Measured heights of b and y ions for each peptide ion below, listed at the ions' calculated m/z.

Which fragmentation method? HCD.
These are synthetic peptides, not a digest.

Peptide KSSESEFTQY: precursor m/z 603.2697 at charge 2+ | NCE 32
• 182.081 100.00 = y1+
• 310.140 14.98 = y2+
• 411.187 5.53 = y3+
• 432.209 15.92 = b4+
• 448.703 14.22 = b8++
• 519.241 11.57 = b5+
• 648.284 94.73 = b6+
• 795.352 81.15 = b7+
• 896.400 33.94 = b8+
• 1024.458 24.74 = b9+

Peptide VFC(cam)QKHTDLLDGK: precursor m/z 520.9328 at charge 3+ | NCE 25
• 147.113 5.08 = y1+
• 204.134 66.65 = y2+
• 247.144 16.54 = b2+
• 319.161 4.93 = y3+
• 381.206 1.13 = y7++
• 400.697 3.65 = b6++
• 407.175 3.26 = b3+
• 432.245 1.36 = y4+
• 449.735 5.33 = y8++
• 451.221 3.25 = b7++
• 508.735 8.89 = b8++
• 513.783 2.53 = y9++
• 545.329 7.89 = y5+
• 565.277 5.86 = b9++
• 577.812 4.40 = y10++
• 621.819 3.42 = b10++
• 657.827 100.00 = y11++
• 660.356 7.24 = y6+
• 679.332 85.35 = b11++
• 707.843 2.92 = b12++
• 731.361 58.74 = y12++
• 761.404 9.12 = y7+
• 898.463 4.37 = y8+

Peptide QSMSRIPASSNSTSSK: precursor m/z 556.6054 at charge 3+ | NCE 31
• 147.113 32.81 = y1+
• 216.098 14.38 = b2+
• 234.145 24.45 = y2+
• 321.177 31.05 = y3+
• 422.225 19.86 = y4+
• 483.230 46.88 = y10++
• 509.257 39.65 = y5+
• 539.772 4.61 = y11++
• 617.823 5.93 = y12++
• 623.299 39.16 = y6+
• 661.339 67.63 = y13++
• 710.332 43.14 = y7+
• 717.836 4.35 = b14++
• 726.859 100.00 = y14++
• 761.352 27.00 = b15++
• 770.375 76.71 = y15++
• 797.364 92.48 = y8+
• 868.401 37.65 = y9+
• 965.453 72.12 = y10+

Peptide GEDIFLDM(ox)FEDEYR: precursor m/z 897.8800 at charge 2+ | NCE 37
• 175.119 18.53 = y1+
• 187.071 46.04 = b2+
• 302.098 100.00 = b3+
• 338.182 33.08 = y2+
• 415.182 9.25 = b4+
• 467.225 32.71 = y3+
• 503.203 0.67 = y7++
• 562.251 3.18 = b5+
• 582.252 17.58 = y4+
• 711.294 11.08 = y5+
• 858.363 18.70 = y6+
• 1005.398 6.23 = y7+
• 1084.466 0.97 = b9+
• 1120.425 9.69 = y8+
• 1233.509 5.73 = y9+
• 1380.578 3.79 = y10+

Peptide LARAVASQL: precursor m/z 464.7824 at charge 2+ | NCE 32
• 132.102 41.41 = y1+
• 185.128 6.87 = b2+
• 256.171 3.46 = b5++
• 260.160 5.95 = y2+
• 291.690 4.80 = b6++
• 335.206 4.90 = b7++
• 341.230 9.80 = b3+
• 412.267 11.48 = b4+
• 511.335 50.78 = b5+
• 582.372 100.00 = b6+
• 669.404 75.34 = b7+
• 797.463 53.22 = b8+
• 815.473 7.05 = y8+

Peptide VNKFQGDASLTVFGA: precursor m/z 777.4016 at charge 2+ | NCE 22
• 214.119 11.80 = b2+
• 294.145 100.00 = y3+
• 342.214 11.00 = b3+
• 393.213 25.34 = y4+
• 494.261 17.21 = y5+
• 581.299 23.86 = b11++
• 617.341 52.15 = b5+
• 630.833 45.36 = b12++
• 704.367 75.49 = b13++
• 860.426 16.30 = b8+
• 937.463 17.07 = y10+
• 1060.542 23.43 = b10+
• 1161.590 21.67 = b11+
• 1260.658 77.64 = b12+

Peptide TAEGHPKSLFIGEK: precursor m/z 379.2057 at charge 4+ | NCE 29
• 147.113 62.99 = y1+
• 167.092 8.83 = y3++
• 173.092 37.23 = b2+
• 223.634 3.88 = y4++
• 248.611 2.07 = b5++
• 276.155 12.04 = y2+
• 333.177 100.00 = y3+
• 397.226 1.13 = y7++
• 446.261 46.85 = y4+
• 461.243 3.92 = b9++
• 496.215 8.81 = b5+
• 509.800 6.11 = y9++
• 534.777 1.26 = b10++
• 593.329 15.03 = y5+
• 606.840 2.01 = y11++
• 671.362 4.44 = y12++
• 706.413 1.52 = y6+
• 721.363 1.58 = b7+
• 793.445 8.73 = y7+
• 1018.593 13.15 = y9+

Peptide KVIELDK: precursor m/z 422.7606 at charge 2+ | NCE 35
• 147.113 90.18 = y1+
• 228.171 11.30 = b2+
• 262.140 52.45 = y2+
• 375.224 66.86 = y3+
• 504.266 54.14 = y4+
• 617.350 100.00 = y5+
• 698.408 10.99 = b6+
• 716.419 74.14 = y6+

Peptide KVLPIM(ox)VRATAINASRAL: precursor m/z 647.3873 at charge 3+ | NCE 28
• 132.102 3.28 = y1+
• 203.139 1.00 = y2+
• 228.171 8.52 = b2+
• 341.255 16.72 = b3+
• 446.272 0.75 = y4+
• 572.333 3.76 = y11++
• 598.863 0.80 = b11++
• 621.867 1.10 = y12++
• 631.352 3.27 = y6+
• 655.405 0.82 = b12++
• 695.385 2.55 = y13++
• 744.436 1.27 = y7+
• 751.927 4.16 = y14++
• 791.461 1.32 = b15++
• 800.454 100.00 = y15++
• 856.996 78.12 = y16++
• 906.530 35.01 = y17++

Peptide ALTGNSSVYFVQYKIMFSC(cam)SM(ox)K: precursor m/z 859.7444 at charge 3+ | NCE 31
• 147.113 30.30 = y1+
• 185.128 100.00 = b2+
• 286.176 18.52 = b3+
• 294.148 15.01 = y2+
• 541.211 10.64 = y4+
• 628.243 26.05 = y5+
• 769.364 16.56 = y12++
• 775.311 24.66 = y6+
• 842.898 24.77 = y13++
• 893.436 11.58 = b9+
• 906.352 37.92 = y7+
• 924.430 37.96 = y14++
• 1017.480 20.63 = y16++
• 1019.436 30.62 = y8+
• 1060.996 21.24 = y17++
• 1146.529 37.13 = y19++
• 1147.531 33.25 = y9+
• 1197.052 25.54 = y20++
• 1438.653 11.61 = y11+
• 1537.721 13.18 = y12+

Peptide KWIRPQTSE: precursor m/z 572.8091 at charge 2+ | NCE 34
• 148.060 17.38 = y1+
• 235.092 19.53 = y2+
• 292.687 0.44 = b4++
• 315.182 7.71 = b2+
• 336.140 3.30 = y3+
• 341.213 0.61 = b5++
• 405.243 4.65 = b6++
• 428.266 4.10 = b3+
• 455.767 10.10 = b7++
• 464.199 0.71 = y4+
• 499.283 13.97 = b8++
• 561.251 14.75 = y5+
• 584.367 13.16 = b4+
• 717.353 20.78 = y6+
• 809.478 7.21 = b6+
• 830.437 78.26 = y7+
• 910.526 4.30 = b7+
• 997.558 2.33 = b8+
• 1016.516 100.00 = y8+

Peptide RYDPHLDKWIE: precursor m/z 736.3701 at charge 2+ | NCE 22
• 148.060 0.44 = y1+
• 261.145 2.54 = y2+
• 320.172 1.74 = b2+
• 435.199 94.24 = b3+
• 447.224 7.70 = y3+
• 513.262 12.34 = b8++
• 575.319 9.85 = y4+
• 606.301 49.32 = b9++
• 662.844 100.00 = b10++
• 669.310 4.64 = b5+
• 690.346 6.48 = y5+
• 782.394 7.29 = b6+
• 803.430 2.77 = y6+
• 897.421 9.08 = b7+
• 940.489 0.95 = y7+
• 1025.516 12.72 = b8+
• 1037.542 61.08 = y8+
• 1152.568 0.99 = y9+

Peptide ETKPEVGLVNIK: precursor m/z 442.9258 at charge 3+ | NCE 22
• 147.113 3.32 = y1+
• 231.098 0.70 = b2+
• 237.158 6.21 = y4++
• 260.197 3.27 = y2+
• 293.700 12.76 = y5++
• 322.211 14.07 = y6++
• 342.682 0.64 = b6++
• 371.745 7.03 = y7++
• 374.240 16.15 = y3+
• 473.308 80.66 = y4+
• 484.792 1.48 = y9++
• 548.840 6.67 = y10++
• 585.288 4.57 = b5+
• 586.392 26.00 = y5+
• 599.364 2.30 = y11++
• 643.414 100.00 = y6+
• 684.356 2.22 = b6+
• 741.378 2.60 = b7+
• 742.482 5.57 = y7+
• 854.462 0.47 = b8+
• 968.578 0.90 = y9+

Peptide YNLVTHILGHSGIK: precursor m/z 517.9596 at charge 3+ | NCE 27
• 147.113 4.74 = y1+
• 278.114 40.48 = b2+
• 317.218 1.01 = y3+
• 356.211 1.03 = y7++
• 364.690 1.25 = b6++
• 391.198 8.89 = b3+
• 404.250 3.93 = y4+
• 412.753 1.24 = y8++
• 481.283 16.38 = y9++
• 506.285 3.83 = b9++
• 531.806 49.88 = y10++
• 541.309 1.82 = y5+
• 581.341 49.95 = y11++
• 598.331 18.51 = y6+
• 637.883 100.00 = y12++
• 694.904 68.95 = y13++
• 711.415 21.62 = y7+
• 728.373 1.83 = b6+
• 824.499 12.59 = y8+
• 961.558 1.93 = y9+
• 1062.605 6.40 = y10+